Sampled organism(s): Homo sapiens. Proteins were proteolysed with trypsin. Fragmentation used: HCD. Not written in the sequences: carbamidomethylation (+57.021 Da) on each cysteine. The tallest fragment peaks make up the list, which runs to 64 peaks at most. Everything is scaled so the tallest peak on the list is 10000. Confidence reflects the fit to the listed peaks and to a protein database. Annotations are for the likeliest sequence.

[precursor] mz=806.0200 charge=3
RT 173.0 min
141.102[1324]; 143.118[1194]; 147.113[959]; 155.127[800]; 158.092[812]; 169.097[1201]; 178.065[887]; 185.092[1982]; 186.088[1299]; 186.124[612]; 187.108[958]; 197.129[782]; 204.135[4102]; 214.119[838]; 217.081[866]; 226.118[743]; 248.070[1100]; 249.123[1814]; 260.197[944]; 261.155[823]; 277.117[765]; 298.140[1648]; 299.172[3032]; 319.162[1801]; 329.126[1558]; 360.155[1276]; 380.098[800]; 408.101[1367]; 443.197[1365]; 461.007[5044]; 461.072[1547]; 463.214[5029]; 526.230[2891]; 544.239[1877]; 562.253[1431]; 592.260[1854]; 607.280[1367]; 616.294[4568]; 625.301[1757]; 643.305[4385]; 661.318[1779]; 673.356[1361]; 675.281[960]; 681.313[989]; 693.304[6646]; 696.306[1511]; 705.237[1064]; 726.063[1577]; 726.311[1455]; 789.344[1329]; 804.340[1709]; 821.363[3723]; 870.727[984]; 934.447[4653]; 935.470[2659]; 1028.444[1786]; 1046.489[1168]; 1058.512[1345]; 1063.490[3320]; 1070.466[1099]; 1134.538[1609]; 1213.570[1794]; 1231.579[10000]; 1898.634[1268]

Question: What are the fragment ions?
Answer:
141.10	int(PA-CO)
147.11	y1
169.10	int(PA)
186.12	y2-H2O
187.11	y2-NH3
204.14	y2
248.07	int(SC)
249.12	a2
277.12	b2
298.14	int(PAE)
319.16	y3
329.13	int(CPA)
360.16	b3-H2O
408.10	int(SCC)
463.21	y5
562.25	b5-H2O
592.26	y6
616.29	y12^2+
661.32	b6-H2O
693.30	y7
696.31	y13^2+
804.34	y8-NH3
821.36	y8
934.45	y9
1063.49	y10
1134.54	y11
1213.57	y12-H2O
1231.58	y12

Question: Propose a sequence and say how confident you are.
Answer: EFTTTVVSCCPAELQTEGSN[Deamidated]GK
Reliability: 90%
Could also be: none found